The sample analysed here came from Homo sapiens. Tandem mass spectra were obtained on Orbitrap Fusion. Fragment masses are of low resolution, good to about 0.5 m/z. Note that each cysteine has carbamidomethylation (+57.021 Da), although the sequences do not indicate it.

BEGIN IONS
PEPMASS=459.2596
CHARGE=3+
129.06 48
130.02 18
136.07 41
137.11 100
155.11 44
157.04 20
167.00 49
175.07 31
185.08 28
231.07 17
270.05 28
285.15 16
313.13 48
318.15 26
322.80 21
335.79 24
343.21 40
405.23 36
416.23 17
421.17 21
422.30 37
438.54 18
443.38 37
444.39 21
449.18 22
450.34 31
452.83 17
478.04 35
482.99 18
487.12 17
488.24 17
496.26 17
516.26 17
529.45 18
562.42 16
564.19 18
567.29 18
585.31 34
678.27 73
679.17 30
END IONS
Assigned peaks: 155.11 [y1 +K[Label:13C(6)15N(2)]], 318.15 [y2 +Y], 405.23 [y3 +S], 678.27 [y6 +GSE], 585.31 [b6], 516.26 [y4-H2O], 496.26 [b5-H2O], 567.29 [b6-H2O], 137.11 [y1-H2O or b2²⁺], 136.07 [immonium Y], 679.17 [y6+i]
Peptide candidates:
1. K[Label:13C(6)15N(2)]K[Label:13C(6)15N(2)]PSGALGSESYK[Label:13C(6)15N(2)]	0.99
Modifications: a heavy SILAC label on K1, a heavy SILAC label on K2 and a heavy SILAC label on K13
Elemental formula: C41[13C]18H98N10[15N]6O20
Precursor error: +0.0 ppm
Intensity explained: 37%
Bonds covered: 5 of 12
Source protein: Histone-lysine N-methyltransferase EHMT1 (EHMT1, Q9H9B1)
Protein positions: 450-462
Measured neutral mass: 1374.757 Da